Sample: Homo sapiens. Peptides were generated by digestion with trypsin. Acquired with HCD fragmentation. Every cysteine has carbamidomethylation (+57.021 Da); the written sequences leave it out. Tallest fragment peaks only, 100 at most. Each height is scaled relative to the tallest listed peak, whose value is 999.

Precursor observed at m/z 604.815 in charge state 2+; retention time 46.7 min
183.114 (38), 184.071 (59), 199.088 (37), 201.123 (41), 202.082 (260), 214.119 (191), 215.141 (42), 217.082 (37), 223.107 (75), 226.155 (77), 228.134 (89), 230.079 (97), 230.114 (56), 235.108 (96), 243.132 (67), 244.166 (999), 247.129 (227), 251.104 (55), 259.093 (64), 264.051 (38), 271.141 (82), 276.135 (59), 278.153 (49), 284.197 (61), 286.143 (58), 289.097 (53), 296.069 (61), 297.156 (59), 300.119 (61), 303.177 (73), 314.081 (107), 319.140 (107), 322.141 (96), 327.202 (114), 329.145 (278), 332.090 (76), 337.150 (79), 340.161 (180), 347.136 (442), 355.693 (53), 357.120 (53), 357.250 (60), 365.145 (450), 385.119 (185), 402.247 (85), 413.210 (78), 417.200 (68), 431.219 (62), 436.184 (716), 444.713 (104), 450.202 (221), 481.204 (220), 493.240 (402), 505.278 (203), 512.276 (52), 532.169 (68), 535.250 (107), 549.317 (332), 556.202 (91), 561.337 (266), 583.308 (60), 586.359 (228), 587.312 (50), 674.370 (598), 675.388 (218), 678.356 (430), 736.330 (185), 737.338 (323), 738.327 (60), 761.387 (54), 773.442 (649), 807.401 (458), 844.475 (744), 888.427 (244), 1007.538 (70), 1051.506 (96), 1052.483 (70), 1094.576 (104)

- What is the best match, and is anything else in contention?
  [Carbamyl]-ASYAVSETIPK - firm, 99%

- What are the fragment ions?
  244.166: y2 | 844.475: y8 | 436.184: b4 | 773.442: y7 | 674.370: y6 | 365.145: b3 | 347.136: b3-H2O | 202.082: b2 | 535.250: b5 | 1094.576: y10 | 322.141: int(SYA) | 235.108: int(YA) | 337.150: a3 | 226.155: y2-H2O | 223.107: int(SY-CO) | 1007.538: y9 | 417.200: int(VSET) | 357.250: y3 | 184.071: b2-H2O | 251.104: int(SY) | 215.141: int(TI) | 217.082: int(SE)